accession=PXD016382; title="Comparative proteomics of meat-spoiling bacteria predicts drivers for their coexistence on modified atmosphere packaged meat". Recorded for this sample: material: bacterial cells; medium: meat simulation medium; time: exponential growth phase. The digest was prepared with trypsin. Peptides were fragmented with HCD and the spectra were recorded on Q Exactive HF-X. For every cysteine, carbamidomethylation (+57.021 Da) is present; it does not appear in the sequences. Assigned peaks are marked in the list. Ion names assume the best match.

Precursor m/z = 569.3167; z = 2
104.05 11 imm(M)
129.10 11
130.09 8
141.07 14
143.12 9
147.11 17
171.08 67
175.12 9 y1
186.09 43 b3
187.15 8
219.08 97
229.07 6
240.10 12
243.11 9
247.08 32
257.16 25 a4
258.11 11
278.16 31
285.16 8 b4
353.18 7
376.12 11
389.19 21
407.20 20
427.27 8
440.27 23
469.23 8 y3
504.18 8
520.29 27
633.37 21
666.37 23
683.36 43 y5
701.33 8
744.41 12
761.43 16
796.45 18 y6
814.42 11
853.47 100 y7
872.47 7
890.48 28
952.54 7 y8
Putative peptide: GGAVGLITYMR
Conf.: 99%
Modifications: none; Calculated monoisotopic mass: 1136.6012 Da; Error: +15.5 ppm; Cleavages seen: 6 of 10; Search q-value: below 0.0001; Measured neutral mass: 1136.619 Da
Probably co-isolated: DMEQIIEMK (2+, m/z 568.78): 147.11 [y1] | 247.08 [b2] | 278.16 [y2] | 376.12 [b3] | 407.20 [y3] | 504.18 [b4] | 520.29 [y4] | 633.37 [y5] | 761.43 [y6] | 890.48 [y7]